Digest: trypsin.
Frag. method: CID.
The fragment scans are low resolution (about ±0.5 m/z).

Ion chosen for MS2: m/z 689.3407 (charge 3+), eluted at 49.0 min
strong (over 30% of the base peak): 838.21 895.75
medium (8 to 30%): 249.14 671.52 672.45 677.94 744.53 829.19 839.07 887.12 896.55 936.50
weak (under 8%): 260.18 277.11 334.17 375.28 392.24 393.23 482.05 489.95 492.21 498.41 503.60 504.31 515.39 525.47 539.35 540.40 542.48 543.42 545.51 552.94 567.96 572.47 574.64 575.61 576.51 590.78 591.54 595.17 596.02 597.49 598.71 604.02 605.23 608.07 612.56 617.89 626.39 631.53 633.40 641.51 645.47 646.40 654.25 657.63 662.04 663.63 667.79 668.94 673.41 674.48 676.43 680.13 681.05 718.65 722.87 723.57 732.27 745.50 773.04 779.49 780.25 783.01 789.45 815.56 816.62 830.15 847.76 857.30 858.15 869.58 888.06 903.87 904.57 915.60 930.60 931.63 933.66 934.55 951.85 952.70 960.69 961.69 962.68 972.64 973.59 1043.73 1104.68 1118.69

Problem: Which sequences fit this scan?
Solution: {"YIDPDNKEEFANQELLK": 0.99}

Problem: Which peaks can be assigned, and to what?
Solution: {"y15(2+)": 895.75, "y14(2+)": 838.21, "y14-18(2+)": 829.19, "y6": 744.53, "a2": 249.14, "y7": 815.56, "b3": 392.24, "y6 13C": 745.50, "y7 13C": 816.62, "b9": 1104.68}

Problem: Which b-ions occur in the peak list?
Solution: b3 and b9.

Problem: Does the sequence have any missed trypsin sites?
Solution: The chain stayed uncut after K7, which makes 1.

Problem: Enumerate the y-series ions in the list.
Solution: y6, y7, y14 and y15.